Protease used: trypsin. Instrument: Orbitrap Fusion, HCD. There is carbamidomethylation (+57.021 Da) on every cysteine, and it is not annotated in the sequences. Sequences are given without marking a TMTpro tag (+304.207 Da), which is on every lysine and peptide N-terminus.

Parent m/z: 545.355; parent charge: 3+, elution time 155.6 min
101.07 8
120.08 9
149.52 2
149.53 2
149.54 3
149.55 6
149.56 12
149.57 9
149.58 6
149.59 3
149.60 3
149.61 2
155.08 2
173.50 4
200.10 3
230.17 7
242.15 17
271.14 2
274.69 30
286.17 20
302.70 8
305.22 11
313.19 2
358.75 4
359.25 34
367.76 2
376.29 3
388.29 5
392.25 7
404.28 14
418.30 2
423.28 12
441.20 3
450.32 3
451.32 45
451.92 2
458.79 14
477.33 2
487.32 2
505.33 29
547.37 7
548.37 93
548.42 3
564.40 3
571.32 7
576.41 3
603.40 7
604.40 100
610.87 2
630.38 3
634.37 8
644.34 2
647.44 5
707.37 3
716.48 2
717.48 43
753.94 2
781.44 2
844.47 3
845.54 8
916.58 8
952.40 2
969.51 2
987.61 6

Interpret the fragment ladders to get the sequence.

Charge 3+ and m/z 545.355 put the neutral mass of the precursor at 1633.043 Da.

y ions in order from the C-terminus, measured from water plus a proton (19.018):
y1 451.32: +432.30 = K(+304.21)
y2 548.37: +97.05 = P
y3 647.44: +99.07 = V
Spacing between the final y ion and MH+: 986.61 = a gap (residues unknown)

b-ion ladder, read starting at the N-terminus, from a single proton (1.007):
b1 392.25: +391.24 = S with the terminal +304.21
b2 505.33: +113.08 = L/I
b3 604.40: +99.07 = V
b4 717.48: +113.08 = L/I
b5 845.54: +128.06 = Q
b6 916.58: +71.04 = A
b7 987.61: +71.03 = A
From: last b ion; to: whole peptide (MH+ - H2O); difference: 628.43 = a gap (residues unknown)

SIVLQAAVPK, calculated mass 1633.042 Da, is the peptide that was matched. Note that the steps do not separate L from I.

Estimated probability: 99%
Peak assignments:
451.32,y1
548.37,y2
274.69,y2++
647.44,y3
392.25,b1
505.33,b2
604.40,b3
717.48,b4
845.54,b5
916.58,b6
987.61,b7
487.32,b2-H2O
477.33,a2
576.41,a3
200.10,int(QA)
242.15,int(LQ)
271.14,int(QAA)
313.19,int(LQA)
101.07,Q immonium
305.22,whole tag